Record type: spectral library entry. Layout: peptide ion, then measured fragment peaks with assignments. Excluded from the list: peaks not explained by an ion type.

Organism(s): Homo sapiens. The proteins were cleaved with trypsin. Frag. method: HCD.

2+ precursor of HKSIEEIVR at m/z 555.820
110.072(476) immonium H;
175.120(74) y1;
201.125(15) internal-SI;
248.152(123) b2-H2O;
249.134(10) b2-NH3;
257.162(12) y2-NH3;
266.163(267) b2;
274.189(13) y2;
353.196(23) b3;
387.274(30) y3;
459.212(21) internal-SIEE;
466.281(10) b4;
478.284(12) y8-H2O 2+;
478.782(18) y8-NH3 2+;
487.291(141) y8 2+;
516.318(54) y4;
546.815(108) precursor-H2O 2+;
645.361(64) y5;
724.368(12) b6;
758.445(99) y6;
827.468(36) y7-H2O;
837.451(14) b7;
845.478(999) y7;
936.523(19) b8;
955.563(10) y8-H2O;
956.552(18) y8-NH3;
973.573(261) y8
Reliability: 99%

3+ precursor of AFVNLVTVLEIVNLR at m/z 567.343
120.081(318) immonium F;
173.129(60) internal-VT-CO;
175.119(165) y1;
183.114(34) internal-VT-H2O;
191.119(294) a2;
201.124(83) internal-VT;
213.161(56) internal-LV;
214.119(80) internal-VN;
215.140(77) internal-LE-CO;
219.113(269) b2;
228.134(69) internal-NL;
243.134(197) internal-LE;
288.202(41) y2;
318.183(32) b3;
327.202(157) internal-VNL;
385.218(56) y3-NH3;
402.247(428) y3;
501.315(779) y4;
545.309(197) b5;
614.398(896) y5;
644.376(63) b6;
725.431(54) y6-H2O;
727.412(217) b7-H2O;
743.442(999) y6;
826.490(48) b8-H2O;
827.489(50) b8-H2O 13C;
856.526(354) y7;
955.598(58) y8;
1056.643(222) y9
Reliability: 99%